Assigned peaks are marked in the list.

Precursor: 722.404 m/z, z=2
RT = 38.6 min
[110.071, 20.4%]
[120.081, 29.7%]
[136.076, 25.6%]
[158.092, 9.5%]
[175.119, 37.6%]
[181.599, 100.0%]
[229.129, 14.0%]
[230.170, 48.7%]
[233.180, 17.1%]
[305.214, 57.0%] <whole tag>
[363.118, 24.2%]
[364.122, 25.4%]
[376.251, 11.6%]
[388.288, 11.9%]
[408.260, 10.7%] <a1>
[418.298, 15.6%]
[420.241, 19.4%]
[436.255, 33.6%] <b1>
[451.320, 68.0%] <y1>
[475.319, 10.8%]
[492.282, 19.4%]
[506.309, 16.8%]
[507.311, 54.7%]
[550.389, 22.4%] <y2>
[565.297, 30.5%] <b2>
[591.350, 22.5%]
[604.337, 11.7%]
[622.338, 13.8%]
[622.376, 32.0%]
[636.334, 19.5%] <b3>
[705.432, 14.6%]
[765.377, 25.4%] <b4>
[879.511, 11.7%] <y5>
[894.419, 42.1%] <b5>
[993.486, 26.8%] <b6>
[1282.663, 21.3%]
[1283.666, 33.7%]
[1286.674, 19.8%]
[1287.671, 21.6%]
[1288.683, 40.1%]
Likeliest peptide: [TMTpro]-MEAEEVK[TMTpro] (prob. 99%)
PTMs: a TMTpro tag on the N-terminus and a TMTpro tag on K7
Formula: C50[13C]14H108N10[15N]4O20S
Calculated monoisotopic mass: 1442.7936 Da
Matched intensity: 32%
Source protein: High mobility group nucleosome-binding domain-containing protein 5 (Hmgn5, Q9JL35)
Taxon: Mus musculus
Observed mass: 1442.793 Da
Residues whose order the peaks leave open: none

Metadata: The origin of the sample is Mus musculus. Experimental condition: material: liver; mixed channels: liver from 8 mouse strains (129S1/SvImJ, A/J, C57BL/6J, CAST/EiJ, NOD/ShiLtJ, NZO/HlLtJ, PWK/PhJ, WSB/EiJ). The enzyme used for digestion was trypsin. MS/MS on Orbitrap Eclipse, fragmentation by HCD.